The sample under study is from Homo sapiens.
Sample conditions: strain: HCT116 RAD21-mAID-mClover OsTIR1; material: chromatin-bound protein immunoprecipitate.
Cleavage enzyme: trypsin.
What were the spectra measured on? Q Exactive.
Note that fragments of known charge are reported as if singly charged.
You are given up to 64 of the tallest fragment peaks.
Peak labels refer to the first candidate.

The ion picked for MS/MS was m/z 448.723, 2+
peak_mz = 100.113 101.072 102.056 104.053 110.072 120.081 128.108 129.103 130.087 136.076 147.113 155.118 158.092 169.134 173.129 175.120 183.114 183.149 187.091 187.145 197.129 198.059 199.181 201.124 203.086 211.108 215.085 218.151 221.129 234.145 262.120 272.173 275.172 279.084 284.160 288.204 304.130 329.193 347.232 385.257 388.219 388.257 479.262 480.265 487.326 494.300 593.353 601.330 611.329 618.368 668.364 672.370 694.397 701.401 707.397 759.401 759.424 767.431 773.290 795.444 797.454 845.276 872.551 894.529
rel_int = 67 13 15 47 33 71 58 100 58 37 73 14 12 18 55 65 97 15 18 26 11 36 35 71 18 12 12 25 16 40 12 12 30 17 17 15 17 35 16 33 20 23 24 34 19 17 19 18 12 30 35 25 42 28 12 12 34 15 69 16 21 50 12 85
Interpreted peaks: 104.05 is imm. M | 129.10 is y1-H2O | 130.09 is y1-NH3 | 147.11 is y1 | 201.12 is y2-NH3 | 215.09 is b2-CH4SO | 218.15 is y2 | 275.17 is y3 | 279.08 is b2 | 388.26 is y4 | 487.33 is y5 | 618.37 is y6
What it could be:
1. M[Oxidation]MMVLGAK (70%)
2. MM[Oxidation]MVLGAK (30%)
Protein: Chromodomain-helicase-DNA-binding protein 4 (CHD4, Q14839)
Position in protein: 201-208
Species: Homo sapiens
Precursor neutral mass: 895.431 Da